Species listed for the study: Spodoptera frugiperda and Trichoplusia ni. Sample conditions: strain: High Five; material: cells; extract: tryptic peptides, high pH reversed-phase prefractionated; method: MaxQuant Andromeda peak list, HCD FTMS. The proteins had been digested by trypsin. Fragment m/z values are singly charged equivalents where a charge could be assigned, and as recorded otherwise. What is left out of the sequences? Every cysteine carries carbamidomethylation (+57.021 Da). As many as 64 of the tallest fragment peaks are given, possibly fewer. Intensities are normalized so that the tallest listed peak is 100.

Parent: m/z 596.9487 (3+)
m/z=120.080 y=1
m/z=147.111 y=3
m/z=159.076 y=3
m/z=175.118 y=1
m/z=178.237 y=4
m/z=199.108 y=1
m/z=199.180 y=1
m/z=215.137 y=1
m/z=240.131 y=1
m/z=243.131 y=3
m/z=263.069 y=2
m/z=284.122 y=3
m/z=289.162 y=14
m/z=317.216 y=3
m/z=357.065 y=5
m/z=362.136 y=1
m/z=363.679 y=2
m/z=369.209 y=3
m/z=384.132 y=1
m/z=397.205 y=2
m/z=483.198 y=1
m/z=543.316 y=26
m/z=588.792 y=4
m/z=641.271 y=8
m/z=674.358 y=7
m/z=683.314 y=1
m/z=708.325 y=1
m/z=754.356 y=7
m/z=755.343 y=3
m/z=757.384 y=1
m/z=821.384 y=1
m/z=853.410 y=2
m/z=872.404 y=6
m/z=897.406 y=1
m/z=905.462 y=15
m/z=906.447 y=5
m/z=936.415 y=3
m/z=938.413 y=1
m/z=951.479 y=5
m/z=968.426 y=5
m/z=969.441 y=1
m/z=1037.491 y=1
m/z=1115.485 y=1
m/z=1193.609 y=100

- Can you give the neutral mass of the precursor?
  The expression (m/z − 1.00728) × 3 evaluates to 1787.824 Da.

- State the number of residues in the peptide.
  Its length is 16 residues.

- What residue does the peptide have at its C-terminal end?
  K = lysine.

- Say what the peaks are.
  m/z 543.316: y5
m/z 641.271: b6
m/z 674.358: y6
m/z 754.356: b7
m/z 284.122: int(PEG)
m/z 147.111: y1
m/z 159.076: b2
m/z 936.415: y8
m/z 317.216: y3
m/z 853.410: b8
m/z 397.205: int(PEGI)
m/z 1115.485: b10
m/z 384.132: int(MHD)
m/z 821.384: y7
m/z 483.198: int(VMHD)
m/z 240.131: b3-H2O
m/z 362.136: int(VDM[Oxidation])

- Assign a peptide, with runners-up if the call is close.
  1) ASVMHDIVDM[Oxidation]MPEGIK (confidence 0.98)

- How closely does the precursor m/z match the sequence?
  Theory gives m/z 596.9491; the error is then -0.8 ppm.

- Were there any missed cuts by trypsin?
  None were missed.

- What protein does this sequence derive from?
  Pre-mRNA-processing-splicing factor 8 (LOC118269132, A0A9R0F178, Spodoptera frugiperda), residues 714 to 729; the same sequence is also encoded elsewhere (other genes: 2).

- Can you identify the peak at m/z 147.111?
  The peak at m/z 147.111 is assigned to y1, which represents the last residue (K), charge 1+.